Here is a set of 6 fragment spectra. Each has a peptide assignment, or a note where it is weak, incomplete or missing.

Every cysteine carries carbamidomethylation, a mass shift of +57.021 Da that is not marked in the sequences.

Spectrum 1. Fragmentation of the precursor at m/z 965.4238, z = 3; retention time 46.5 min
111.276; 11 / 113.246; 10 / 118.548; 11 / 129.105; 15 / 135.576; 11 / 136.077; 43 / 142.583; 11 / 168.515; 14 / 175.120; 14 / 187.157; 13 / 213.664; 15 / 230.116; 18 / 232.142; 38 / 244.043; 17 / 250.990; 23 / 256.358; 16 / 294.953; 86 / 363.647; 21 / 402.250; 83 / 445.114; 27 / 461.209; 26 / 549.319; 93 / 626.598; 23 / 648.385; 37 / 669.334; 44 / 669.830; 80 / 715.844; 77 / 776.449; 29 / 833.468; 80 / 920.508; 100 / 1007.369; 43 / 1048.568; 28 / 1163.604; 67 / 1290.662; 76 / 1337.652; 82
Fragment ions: 175.120 [y1], 232.142 [y2], 402.250 [y4], 549.319 [y5], 648.385 [y6], 776.449 [y7], 833.468 [y8], 920.508 [y9], 1048.568 [y10], 1290.662 [y13], 230.116 [TQ internal], 136.077 [immonium Y]
Peptide call: CDN(+0.98)SSMSLQMGYTQGANQSGQVFGLGR [less likely, 35%]; CDNSSMSLQ(+0.98)MGYTQGANQSGQVFGLGR [less likely, 20%]; CDNSSMSLQMGYTQ(+0.98)GANQSGQVFGLGR [less likely, 15%]; CDNSSMSLQMGYTQGANQSGQVFGLGR selected as M+1 [less likely, 10%]

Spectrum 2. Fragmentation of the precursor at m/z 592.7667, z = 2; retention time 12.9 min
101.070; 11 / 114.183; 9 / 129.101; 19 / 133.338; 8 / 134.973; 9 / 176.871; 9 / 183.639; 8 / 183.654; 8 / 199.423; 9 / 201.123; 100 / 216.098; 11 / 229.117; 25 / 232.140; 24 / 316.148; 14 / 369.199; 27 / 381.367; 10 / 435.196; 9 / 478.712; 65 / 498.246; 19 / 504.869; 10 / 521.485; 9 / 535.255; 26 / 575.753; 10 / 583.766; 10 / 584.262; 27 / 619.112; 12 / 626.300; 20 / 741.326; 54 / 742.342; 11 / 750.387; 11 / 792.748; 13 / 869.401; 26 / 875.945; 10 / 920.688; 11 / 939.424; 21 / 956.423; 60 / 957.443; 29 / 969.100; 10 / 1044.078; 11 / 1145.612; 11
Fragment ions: 232.140 [y2], 369.199 [y3], 498.246 [y4], 626.300 [y5], 741.326 [y6], 435.196 [y7^2], 956.423 [y8], 478.712 [y8^2], 535.255 [y9^2], 229.117 [b2], 316.148 [b3], 201.123 [a2], 583.766 [p-H2O^2], 584.262 [p-NH3^2], 216.098 [SQ internal], 101.070 [immonium Q]
Peptide call: N(+0.98)LSQDQEHGR [almost certain, 99%]
Chemical formula: C46H73N17O20 | Monoisotopic mass: 1183.5218 Da | Backbone bonds with an ion: 8 of 9

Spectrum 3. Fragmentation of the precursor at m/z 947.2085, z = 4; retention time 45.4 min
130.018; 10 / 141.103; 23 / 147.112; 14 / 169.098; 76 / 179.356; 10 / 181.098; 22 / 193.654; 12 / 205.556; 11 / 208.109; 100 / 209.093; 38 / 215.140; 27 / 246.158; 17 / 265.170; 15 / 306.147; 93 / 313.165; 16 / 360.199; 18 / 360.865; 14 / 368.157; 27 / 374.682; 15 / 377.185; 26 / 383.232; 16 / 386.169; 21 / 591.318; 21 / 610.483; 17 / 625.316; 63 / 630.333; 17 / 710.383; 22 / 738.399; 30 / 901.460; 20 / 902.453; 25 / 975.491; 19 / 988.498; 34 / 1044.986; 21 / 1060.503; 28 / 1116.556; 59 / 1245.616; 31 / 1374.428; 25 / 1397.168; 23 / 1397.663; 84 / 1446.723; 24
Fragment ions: 246.158 [y2], 360.199 [y3], 625.316 [y5], 313.165 [y5^2], 738.399 [y6], 901.460 [y7], 988.498 [y8], 1116.556 [y9], 1245.616 [y10], 208.109 [b2-H2O], 209.093 [b2-NH3], 306.147 [b3-NH3], 377.185 [b4-NH3], 591.318 [b6-NH3], 975.491 [b10-H2O], 141.103 [PA-CO internal], 169.098 [PA internal], 215.140 [LT internal], 383.232 [PALT internal], 386.169 [PSSN internal]
Peptide call: QPPALTPSSNPAASAGLHSSMSSYSLEQSYLHQNAR selected as M+1 [about even, 60%]

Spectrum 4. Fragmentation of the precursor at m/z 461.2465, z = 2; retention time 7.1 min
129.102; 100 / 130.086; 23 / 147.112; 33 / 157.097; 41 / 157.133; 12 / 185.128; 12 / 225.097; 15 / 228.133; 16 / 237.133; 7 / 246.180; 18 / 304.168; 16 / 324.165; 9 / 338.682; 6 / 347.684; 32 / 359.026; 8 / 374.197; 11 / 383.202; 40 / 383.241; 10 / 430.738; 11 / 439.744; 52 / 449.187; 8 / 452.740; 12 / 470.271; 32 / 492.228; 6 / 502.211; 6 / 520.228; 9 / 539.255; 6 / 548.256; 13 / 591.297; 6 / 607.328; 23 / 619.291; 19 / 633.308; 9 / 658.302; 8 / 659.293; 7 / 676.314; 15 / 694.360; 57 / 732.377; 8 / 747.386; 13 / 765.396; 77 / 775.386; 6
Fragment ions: 147.112 [y1], 246.180 [y2], 383.241 [y3], 470.271 [y4], 607.328 [y5], 304.168 [y5^2], 694.360 [y6], 347.684 [y6^2], 765.396 [y7], 383.202 [y7^2], 157.097 [b1], 228.133 [b2], 539.255 [b5], 676.314 [b6], 775.386 [b7], 130.086 [y1-NH3], 338.682 [y6-H2O^2], 747.386 [y7-H2O], 374.197 [y7-H2O^2], 658.302 [b6-H2O], 129.102 [a1], 225.097 [SH internal], 237.133 [HV internal], 324.165 [SHV internal], 449.187 [SHSH internal]
Peptide call: (+43.01)-IASHSHVK [almost certain, 99%]
Chemical formula: C39H64N14O12 | Monoisotopic mass: 920.4828 Da | Backbone bonds with an ion: 7 of 7

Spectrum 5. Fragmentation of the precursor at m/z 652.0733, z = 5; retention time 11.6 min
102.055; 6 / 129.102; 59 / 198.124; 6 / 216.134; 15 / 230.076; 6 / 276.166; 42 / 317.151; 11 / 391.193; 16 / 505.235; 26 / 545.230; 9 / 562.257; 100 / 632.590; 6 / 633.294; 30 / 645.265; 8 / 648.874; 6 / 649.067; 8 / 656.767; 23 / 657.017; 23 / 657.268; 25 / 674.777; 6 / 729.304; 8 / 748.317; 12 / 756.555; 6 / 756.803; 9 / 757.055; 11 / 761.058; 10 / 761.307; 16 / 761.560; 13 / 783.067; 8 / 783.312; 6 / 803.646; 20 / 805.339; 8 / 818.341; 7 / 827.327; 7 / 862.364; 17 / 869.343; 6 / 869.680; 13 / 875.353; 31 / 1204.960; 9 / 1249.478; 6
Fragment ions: 276.166 [y2], 391.193 [y3], 505.235 [y4], 562.257 [y5], 633.294 [y6], 317.151 [y6^2], 748.317 [y7], 805.339 [y8], 862.364 [y9], 216.134 [b2], 729.304 [b7], 545.230 [b14^3], 875.353 [b24^3], 198.124 [b2-H2O], 230.076 [ND internal], 102.055 [immonium E]
Peptide call: KSPGDEDDKDCKEEENKSSSEGGDAGNDTR [highly likely, 90%]
Chemical formula: C124H198N40O61S | Monoisotopic mass: 3255.3342 Da | Backbone bonds with an ion: 11 of 29

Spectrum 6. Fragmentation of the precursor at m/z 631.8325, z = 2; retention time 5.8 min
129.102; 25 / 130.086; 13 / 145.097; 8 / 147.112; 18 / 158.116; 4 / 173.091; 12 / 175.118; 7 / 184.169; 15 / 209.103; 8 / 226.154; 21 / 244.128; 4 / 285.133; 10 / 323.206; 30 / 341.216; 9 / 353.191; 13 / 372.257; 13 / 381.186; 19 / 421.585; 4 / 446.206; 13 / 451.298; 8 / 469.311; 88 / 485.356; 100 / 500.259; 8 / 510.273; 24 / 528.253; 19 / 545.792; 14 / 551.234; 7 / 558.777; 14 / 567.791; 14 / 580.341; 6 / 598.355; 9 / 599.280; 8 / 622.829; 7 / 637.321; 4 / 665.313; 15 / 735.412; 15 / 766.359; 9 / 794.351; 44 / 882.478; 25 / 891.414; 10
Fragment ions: 147.112 [y1], 372.257 [y3], 469.311 [y4], 598.355 [y5], 735.412 [y6], 882.478 [y7], 510.273 [y8^2], 545.792 [y9^2], 173.091 [b2], 244.128 [b3], 381.186 [b4], 528.253 [b5], 665.313 [b6], 794.351 [b7], 891.414 [b8], 446.206 [b8^2], 558.777 [b10^2], 129.102 [y1-H2O], 130.086 [y1-NH3], 451.298 [y4-H2O], 580.341 [y5-H2O], 145.097 [a2], 353.191 [a4], 500.259 [a5], 637.321 [a6], 766.359 [a7], 622.829 [p-H2O^2], 209.103 [AH internal], 226.154 [PK internal], 285.133 [HF internal], 323.206 [PPK internal], 551.234 [HFHE internal]
Peptide call: TAAHFHEPPKK [almost certain, 99%]
Chemical formula: C58H87N17O15 | Monoisotopic mass: 1261.6568 Da | Backbone bonds with an ion: 8 of 10

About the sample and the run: Sample source (organism): Homo sapiens. Cleavage enzyme: trypsin. Fragmentation method: HCD.